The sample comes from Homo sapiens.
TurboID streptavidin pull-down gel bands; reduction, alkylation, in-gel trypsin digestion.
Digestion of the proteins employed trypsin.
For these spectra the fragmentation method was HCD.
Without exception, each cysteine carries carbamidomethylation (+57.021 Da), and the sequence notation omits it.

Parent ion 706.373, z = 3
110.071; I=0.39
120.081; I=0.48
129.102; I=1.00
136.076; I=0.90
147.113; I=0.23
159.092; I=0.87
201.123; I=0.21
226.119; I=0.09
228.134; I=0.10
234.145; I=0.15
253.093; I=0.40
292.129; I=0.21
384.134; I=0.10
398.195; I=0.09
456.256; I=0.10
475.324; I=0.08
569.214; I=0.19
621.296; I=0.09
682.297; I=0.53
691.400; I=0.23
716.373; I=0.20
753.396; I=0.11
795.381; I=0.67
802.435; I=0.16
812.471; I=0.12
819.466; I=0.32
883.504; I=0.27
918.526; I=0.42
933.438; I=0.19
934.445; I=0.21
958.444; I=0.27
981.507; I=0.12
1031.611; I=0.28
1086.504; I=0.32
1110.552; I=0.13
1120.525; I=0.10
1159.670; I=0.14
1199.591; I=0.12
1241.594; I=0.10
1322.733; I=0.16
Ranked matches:
- DHMGQLLYQLVQSEKLSK (0.99)
Modified residues: none
Chemical formula: C93H153N25O29S
Calculated monoisotopic mass: 2116.0987 Da
Matched intensity: 71%
Protein's organism: Homo sapiens
Observed mass: 2116.097 Da
Identified fragments:
110.071; I=0.39 [immonium H]
120.081; I=0.48 [?]
129.102; I=1.00 [y1-H2O]
136.076; I=0.90 [immonium Y]
147.113; I=0.23 [y1]
159.092; I=0.87 [?]
201.123; I=0.21 [int LS]
226.119; I=0.09 [?]
228.134; I=0.10 [int VQ]
234.145; I=0.15 [y2]
253.093; I=0.40 [b2]
292.129; I=0.21 [int YQ]
384.134; I=0.10 [b3]
398.195; I=0.09 [b7²⁺]
456.256; I=0.10 [?]
475.324; I=0.08 [y4]
569.214; I=0.19 [b5]
621.296; I=0.09 [?]
682.297; I=0.53 [b6]
691.400; I=0.23 [y6]
716.373; I=0.20 [?]
753.396; I=0.11 [?]
795.381; I=0.67 [b7]
802.435; I=0.16 [y7-NH3]
812.471; I=0.12 [?]
819.466; I=0.32 [y7]
883.504; I=0.27 [?]
918.526; I=0.42 [y8]
933.438; I=0.19 [?]
934.445; I=0.21 [?]
958.444; I=0.27 [b8]
981.507; I=0.12 [?]
1031.611; I=0.28 [y9]
1086.504; I=0.32 [b9]
1110.552; I=0.13 [?]
1120.525; I=0.10 [?]
1159.670; I=0.14 [y10]
1199.591; I=0.12 [b10]
1241.594; I=0.10 [?]
1322.733; I=0.16 [y11]